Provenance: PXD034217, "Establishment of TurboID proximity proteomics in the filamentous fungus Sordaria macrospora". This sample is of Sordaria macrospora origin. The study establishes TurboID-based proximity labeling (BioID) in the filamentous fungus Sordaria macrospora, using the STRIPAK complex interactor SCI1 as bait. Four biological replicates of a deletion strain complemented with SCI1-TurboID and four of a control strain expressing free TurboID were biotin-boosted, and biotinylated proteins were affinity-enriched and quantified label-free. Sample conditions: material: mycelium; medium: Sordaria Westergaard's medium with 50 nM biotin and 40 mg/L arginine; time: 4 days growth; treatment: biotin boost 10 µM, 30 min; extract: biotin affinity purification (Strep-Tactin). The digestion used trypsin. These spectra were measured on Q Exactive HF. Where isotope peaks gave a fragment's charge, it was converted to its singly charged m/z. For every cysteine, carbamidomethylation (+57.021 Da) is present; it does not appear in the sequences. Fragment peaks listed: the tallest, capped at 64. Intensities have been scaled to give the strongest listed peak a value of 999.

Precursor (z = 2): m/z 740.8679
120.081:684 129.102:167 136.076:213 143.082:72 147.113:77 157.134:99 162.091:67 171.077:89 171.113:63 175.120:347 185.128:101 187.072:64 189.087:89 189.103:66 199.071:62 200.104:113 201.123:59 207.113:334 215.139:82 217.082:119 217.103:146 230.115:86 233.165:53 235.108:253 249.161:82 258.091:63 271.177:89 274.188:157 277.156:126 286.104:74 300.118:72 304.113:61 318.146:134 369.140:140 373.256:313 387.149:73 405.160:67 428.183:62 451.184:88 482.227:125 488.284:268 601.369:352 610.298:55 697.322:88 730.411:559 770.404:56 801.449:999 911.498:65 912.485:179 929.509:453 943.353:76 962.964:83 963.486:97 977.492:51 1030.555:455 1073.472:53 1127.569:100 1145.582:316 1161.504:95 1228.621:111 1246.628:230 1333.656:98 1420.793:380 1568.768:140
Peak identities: 120.081 immonium F | 171.077 int ST-H2O | 175.120 y(1) | 189.087 int ST | 199.071 int TD-H2O | 200.104 int QA | 207.113 a(2) | 217.082 int TD | 230.115 int TQ | 235.108 b(2) | 274.188 y(2) | 286.104 int STD-H2O | 304.113 int STD | 318.146 b(3)-H2O | 373.256 y(3) | 405.160 int STDT | 451.184 b(4) | 488.284 y(4) | 601.369 y(5) | 730.411 y(6) | 801.449 y(7) | 911.498 y(8)-H2O | 912.485 y(8)-NH3 | 929.509 y(8) | 1030.555 y(9) | 1127.569 y(10)-H2O | 1145.582 y(10) | 1228.621 y(11)-H2O | 1246.628 y(11) | 1333.656 y(12)
Suggested sequence: FSTDTQAEIDVVR
Confidence: 99%
Not ruled out: none
Modified residues: none; Calculated monoisotopic mass: 1479.7205 Da; Precursor error: +0.5 ppm; Intensity explained: 69%; Cleavages seen: 12 of 12; Organism: Sordaria macrospora; Residues the ladder does not order: none